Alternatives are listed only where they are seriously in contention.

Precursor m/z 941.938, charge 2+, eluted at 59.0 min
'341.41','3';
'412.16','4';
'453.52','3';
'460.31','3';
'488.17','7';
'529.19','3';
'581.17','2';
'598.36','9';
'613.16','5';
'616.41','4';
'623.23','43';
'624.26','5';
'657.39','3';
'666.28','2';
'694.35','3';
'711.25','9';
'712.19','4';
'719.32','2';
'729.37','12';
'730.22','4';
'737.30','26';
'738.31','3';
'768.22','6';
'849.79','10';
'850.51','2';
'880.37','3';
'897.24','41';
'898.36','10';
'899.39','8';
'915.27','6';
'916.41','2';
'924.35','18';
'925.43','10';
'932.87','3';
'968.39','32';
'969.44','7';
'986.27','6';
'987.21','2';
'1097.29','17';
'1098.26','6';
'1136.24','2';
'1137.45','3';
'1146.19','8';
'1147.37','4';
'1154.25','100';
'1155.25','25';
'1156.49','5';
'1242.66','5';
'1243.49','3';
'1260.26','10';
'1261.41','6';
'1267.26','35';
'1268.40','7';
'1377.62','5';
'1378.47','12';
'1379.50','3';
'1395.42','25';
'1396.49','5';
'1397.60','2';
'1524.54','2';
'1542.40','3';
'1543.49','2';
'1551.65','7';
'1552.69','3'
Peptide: SPFGVQIGEAC(+57.02)NPNAC(+57.02)R(+6.02), 99%
PTMs: carbamidomethylation on C11, carbamidomethylation on C16 and a heavy SILAC label on R17
Molecular formula: C71[13C]6H121N25O26S2
Calculated mass: 1881.8557 Da
Matched intensity: 84%
Bonds covered: 12 of 16
Neutral mass: 1881.861 Da
Stretches of unproven order: S1-P2, G4-V5, P13-N14, C16-R17
Peak assignments: 412.16 [y3], 488.17 [b5], 598.36 [b6-H2O], 623.23 [y5], 624.26 [y5 13C], 711.25 [b7-H2O], 719.32 [y6-H2O], 729.37 [b7], 730.22 [b7 13C], 737.30 [y6], 738.31 [y6 13C], 768.22 [b8-H2O], 849.79 [y15++], 897.24 [y7], 898.36 [y7 13C], 915.27 [b9], 916.41 [b9 13C], 932.87 [precursor-H2O++], 968.39 [y8], 986.27 [b10], 987.21 [b10 13C], 1097.29 [y9], 1098.26 [y9 13C], 1136.24 [y10-H2O], 1137.45 [y10-NH3], 1146.19 [b11], 1147.37 [b11 13C], 1154.25 [y10], 1155.25 [y10 13C], 1260.26 [b12], 1261.41 [b12 13C], 1267.26 [y11], 1268.40 [y11 13C], 1378.47 [y12-NH3], 1379.50 [y12-NH3 13C], 1395.42 [y12], 1396.49 [y12 13C], 1524.54 [b15-H2O], 1542.40 [b15], 1543.49 [b15 13C], 1551.65 [y14], 1552.69 [y14 13C]

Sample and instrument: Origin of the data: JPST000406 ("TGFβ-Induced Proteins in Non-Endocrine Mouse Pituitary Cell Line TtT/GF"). Source organism: Mus musculus. Conditions of this sample: strain: TtT/GF; material: cultured cells; silac mix: vehicle (light) and SB431542 TGFβ receptor I inhibitor (heavy); fraction: fraction 9. Protease used: trypsin. Measurements were performed with LTQ Orbitrap as the instrument. Expect fragment mass errors of up to 0.5 m/z.